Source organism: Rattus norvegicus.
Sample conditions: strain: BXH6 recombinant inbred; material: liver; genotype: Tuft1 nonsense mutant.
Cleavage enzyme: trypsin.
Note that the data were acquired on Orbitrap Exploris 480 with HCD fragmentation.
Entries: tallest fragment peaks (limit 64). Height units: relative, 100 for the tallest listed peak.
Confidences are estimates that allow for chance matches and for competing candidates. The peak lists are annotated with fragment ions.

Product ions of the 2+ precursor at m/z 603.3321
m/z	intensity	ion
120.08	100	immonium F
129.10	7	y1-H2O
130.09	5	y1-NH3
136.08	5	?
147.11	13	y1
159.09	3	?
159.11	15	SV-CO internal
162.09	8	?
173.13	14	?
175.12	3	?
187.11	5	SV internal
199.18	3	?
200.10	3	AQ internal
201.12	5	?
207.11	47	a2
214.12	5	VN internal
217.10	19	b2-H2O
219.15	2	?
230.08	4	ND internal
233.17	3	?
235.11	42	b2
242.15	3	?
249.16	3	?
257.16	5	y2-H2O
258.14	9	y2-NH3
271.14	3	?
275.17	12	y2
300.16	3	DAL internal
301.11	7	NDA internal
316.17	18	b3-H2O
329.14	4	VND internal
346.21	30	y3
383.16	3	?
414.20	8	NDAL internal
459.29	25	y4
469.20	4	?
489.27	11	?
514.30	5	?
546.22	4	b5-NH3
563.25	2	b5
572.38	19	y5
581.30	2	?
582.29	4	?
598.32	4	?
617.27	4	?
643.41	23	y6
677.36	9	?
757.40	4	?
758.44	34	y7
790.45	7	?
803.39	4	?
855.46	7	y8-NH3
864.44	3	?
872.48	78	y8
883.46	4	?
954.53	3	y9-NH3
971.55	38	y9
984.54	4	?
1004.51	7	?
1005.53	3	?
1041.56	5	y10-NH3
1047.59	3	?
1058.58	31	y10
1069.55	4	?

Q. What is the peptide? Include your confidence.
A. FSVNDALLAQK (firm, 99%)

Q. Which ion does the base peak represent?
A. That peak, m/z 120.08, is immonium F: the immonium ion of phenylalanine.

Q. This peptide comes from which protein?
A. Interferon gamma inducible protein, isoform CRA_a (Ifi47, A6HDU9), residues 177 to 187.

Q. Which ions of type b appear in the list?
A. b2 and b5.